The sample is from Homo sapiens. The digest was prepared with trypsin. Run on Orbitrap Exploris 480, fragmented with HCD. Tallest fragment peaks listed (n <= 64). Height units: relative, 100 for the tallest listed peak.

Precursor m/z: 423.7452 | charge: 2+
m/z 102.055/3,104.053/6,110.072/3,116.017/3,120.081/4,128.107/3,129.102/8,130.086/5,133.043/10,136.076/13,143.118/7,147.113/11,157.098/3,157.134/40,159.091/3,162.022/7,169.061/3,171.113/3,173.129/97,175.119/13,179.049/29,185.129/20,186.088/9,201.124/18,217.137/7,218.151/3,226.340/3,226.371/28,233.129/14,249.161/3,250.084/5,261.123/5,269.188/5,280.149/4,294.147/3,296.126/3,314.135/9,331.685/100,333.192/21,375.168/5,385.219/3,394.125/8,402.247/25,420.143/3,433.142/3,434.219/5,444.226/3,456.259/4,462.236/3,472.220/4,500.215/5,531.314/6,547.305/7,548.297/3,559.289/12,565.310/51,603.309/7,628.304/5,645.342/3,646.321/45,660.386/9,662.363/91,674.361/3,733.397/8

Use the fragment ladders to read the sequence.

The precursor's neutral mass is 845.476 Da, given m/z 423.7452 and charge 2+.

y ions: C-terminus first, starting mass water plus a proton (19.018):
y1 175.119: +156.101 = R
y3 402.247: +227.128 = tentatively A + R, or L/I + N, or Q + V, order unknown
y4 565.310: +163.063 = Y
y5 662.363: +97.053 = P
y6 733.397: +71.034 = A
Subtracting the last y ion from MH+: 113.09 = L/I

b ions, from the N-terminus, starting at a proton (1.007):
b2 185.129: +184.122 = tentatively A + L/I, order unknown
b 559.289: +374.160 = a gap (residues unknown)
The last b ion falls 269.18 short of MH+ minus water, which corresponds to tentatively L/I + R, order unknown

Joining the ladders at b 559.289 and y 402.247: 114.05 = N
Joining the ladders at b 559.289 and y 175.119: 113.08 = L/I

The match is LAPYNIR (calculated mass 845.476 Da). The mass differences alone cannot distinguish L from I.

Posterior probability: 99%
Assignments: 175.119: y1, 402.247: y3, 565.310: y4, 662.363: y5, 331.685: y5++, 733.397: y6, 185.129: b2, 559.289: b5, 385.219: y3-NH3, 645.342: y5-NH3, 157.134: a2, 233.129: internal PY-CO, 261.123: internal PY, 375.168: internal PYN, 136.076: Imm-Y